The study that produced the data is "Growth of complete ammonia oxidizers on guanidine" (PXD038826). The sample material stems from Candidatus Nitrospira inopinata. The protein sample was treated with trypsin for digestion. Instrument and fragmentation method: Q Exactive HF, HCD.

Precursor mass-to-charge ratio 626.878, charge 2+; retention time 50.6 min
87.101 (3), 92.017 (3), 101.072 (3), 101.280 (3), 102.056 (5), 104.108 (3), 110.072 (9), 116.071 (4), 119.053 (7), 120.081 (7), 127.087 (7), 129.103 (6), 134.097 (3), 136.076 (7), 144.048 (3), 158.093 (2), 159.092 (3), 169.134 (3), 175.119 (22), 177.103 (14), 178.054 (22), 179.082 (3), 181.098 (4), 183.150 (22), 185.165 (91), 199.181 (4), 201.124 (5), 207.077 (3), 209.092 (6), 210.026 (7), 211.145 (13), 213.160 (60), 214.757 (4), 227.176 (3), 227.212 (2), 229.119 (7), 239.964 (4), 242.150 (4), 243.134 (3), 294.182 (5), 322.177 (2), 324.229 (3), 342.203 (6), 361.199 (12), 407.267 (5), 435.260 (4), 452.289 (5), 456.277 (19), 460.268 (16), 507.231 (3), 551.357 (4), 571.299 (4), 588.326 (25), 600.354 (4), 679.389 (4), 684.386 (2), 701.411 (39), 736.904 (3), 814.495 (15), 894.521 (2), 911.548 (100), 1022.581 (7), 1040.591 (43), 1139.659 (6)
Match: IVEPILQVWR
Match probability: 99%
Molecular formula: C60H97N15O14 | Explained intensity: 76% | Bonds covered: 9 of 9 | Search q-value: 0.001 | Organism: Candidatus Nitrospira | Order not fixed by the main ion series: none
Interpreted peaks: imm Q = 101.07 | imm E = 102.06 | y(1)-NH3 = 158.09 | imm W = 159.09 | y(1) = 175.12 | internal PI-CO = 183.15 | a(2) = 185.17 | internal IL-CO = 199.18 | internal VE-CO = 201.12 | internal PI = 211.15 | b(2) = 213.16 | internal IL = 227.18 | internal VE = 229.12 | internal LQ = 242.15 | internal PIL = 324.23 | b(3) = 342.20 | y(2) = 361.20 | internal PILQ = 452.29 | y(7)++ = 456.28 | y(3) = 460.27 | internal PILQV = 551.36 | y(4)-NH3 = 571.30 | y(4) = 588.33 | y(5)-NH3 = 684.39 | y(5) = 701.41 | y(6) = 814.50 | y(7)-NH3 = 894.52 | y(7) = 911.55 | y(8)-H2O = 1022.58 | y(8) = 1040.59 | y(9) = 1139.66